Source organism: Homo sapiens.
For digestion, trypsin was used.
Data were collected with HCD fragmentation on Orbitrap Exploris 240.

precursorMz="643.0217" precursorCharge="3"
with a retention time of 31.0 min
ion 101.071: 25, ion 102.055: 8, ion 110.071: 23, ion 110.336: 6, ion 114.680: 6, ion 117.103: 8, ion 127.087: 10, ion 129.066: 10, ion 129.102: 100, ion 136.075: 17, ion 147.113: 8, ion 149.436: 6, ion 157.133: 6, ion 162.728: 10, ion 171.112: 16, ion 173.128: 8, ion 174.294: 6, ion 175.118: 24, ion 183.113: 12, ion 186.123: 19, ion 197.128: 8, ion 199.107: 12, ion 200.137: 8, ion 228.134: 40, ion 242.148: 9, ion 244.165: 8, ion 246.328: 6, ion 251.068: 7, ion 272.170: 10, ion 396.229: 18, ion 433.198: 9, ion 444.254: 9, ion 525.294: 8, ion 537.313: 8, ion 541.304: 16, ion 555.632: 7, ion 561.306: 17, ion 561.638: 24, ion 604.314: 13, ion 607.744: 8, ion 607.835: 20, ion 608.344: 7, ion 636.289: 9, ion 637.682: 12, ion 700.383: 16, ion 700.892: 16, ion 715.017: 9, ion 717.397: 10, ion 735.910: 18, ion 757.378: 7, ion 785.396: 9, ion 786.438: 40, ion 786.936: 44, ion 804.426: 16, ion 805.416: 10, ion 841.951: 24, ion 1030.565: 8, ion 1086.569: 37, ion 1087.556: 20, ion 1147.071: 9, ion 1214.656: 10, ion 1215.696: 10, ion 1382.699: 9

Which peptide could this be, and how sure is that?
GAVQTAGKKGPQSLFNAPR 0.99

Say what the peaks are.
[(101.071, "a2"), (129.066, "b2"), (175.118, "y1"), (200.137, "a3"), (228.134, "b3"), (272.170, "y2"), (604.314, "y5"), (607.835, "y11++"), (700.383, "y13++"), (717.397, "y6"), (735.910, "b15++"), (786.438, "y15++"), (786.936, "y15++ isotope"), (804.426, "y7"), (841.951, "y16-NH3++"), (1086.569, "y10"), (1214.656, "y11")]

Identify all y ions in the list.
y1, y2, y5, y6, y7, y10, y11, y13 and y15.

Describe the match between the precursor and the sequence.
Calculation gives m/z 643.0218, hence an error of -0.1 ppm.

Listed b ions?
b2, b3 and b15.